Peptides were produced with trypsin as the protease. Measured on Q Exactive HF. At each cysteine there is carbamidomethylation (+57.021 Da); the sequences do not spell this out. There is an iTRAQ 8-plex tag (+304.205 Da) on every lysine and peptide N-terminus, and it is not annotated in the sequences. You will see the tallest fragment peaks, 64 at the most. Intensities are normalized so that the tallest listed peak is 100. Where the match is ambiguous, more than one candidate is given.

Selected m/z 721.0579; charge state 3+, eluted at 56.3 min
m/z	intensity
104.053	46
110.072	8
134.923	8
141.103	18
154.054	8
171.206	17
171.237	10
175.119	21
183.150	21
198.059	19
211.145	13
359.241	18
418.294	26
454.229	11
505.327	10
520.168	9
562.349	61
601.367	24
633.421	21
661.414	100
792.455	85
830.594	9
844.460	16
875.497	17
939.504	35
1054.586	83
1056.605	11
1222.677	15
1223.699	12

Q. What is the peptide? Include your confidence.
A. LSGVMM[Oxidation]PAPIQDLEALR
Probability correct: 98%

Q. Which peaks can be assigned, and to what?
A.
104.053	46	Imm-M
110.072	8	?
134.923	8	?
141.103	18	?
154.054	8	?
171.206	17	?
171.237	10	?
175.119	21	y1
183.150	21	PI-CO internal
198.059	19	?
211.145	13	PI internal
359.241	18	y3
418.294	26	b1
454.229	11	PIQD internal
505.327	10	b2
520.168	9	?
562.349	61	b3
601.367	24	y5
633.421	21	a4
661.414	100	b4
792.455	85	b5
830.594	9	?
844.460	16	y7
875.497	17	b6-CH4SO
939.504	35	b6
1054.586	83	y9
1056.605	11	?
1222.677	15	y11
1223.699	12	?